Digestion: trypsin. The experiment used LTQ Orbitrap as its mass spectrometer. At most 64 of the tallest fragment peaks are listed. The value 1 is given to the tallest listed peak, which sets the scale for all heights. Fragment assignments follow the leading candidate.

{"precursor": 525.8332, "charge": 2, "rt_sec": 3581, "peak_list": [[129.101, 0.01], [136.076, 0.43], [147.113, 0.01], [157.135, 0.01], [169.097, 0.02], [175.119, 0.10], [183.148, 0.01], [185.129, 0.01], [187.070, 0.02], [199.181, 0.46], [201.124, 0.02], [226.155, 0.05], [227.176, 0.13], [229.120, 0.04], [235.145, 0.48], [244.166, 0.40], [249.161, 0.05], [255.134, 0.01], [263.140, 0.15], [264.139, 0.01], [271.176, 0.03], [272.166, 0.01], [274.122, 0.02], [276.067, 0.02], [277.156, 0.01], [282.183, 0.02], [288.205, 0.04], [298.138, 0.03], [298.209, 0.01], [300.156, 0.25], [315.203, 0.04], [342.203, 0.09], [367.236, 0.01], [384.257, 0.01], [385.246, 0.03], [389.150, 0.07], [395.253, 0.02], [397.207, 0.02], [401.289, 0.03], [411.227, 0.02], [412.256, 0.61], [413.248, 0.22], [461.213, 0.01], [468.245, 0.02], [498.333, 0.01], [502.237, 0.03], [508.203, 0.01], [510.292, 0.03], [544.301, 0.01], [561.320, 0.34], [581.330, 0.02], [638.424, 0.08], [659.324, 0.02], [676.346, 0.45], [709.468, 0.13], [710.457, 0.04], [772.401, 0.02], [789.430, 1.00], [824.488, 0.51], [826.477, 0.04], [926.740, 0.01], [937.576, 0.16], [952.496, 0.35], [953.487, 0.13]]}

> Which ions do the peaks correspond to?
147.113 = y1 +K, 244.166 = y2 +P, 315.203 = y3 +A, 412.256 = y4 +P, 638.424 = y6 +LL, 709.468 = y7 +A, 824.488 = y8 +D, 937.576 = y9 +L, 227.176 = b2 +IL, 342.203 = b3 +D, 129.101 = y1-H2O, 226.155 = y2-H2O, 199.181 = a2, 282.183 = int(LPA), 300.156 = int(LDA)

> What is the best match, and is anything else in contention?
ILDALLPAPK (firm, 99%)

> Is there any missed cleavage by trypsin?
None.

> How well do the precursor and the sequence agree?
Calc. m/z 525.8315, error +3.2 ppm.

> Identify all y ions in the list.
y1, y2, y3, y4, y6, y7, y8 and y9.

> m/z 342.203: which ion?
That's b3 at m/z 342.203, in other words the first 3 residues (ILD), charge 1+.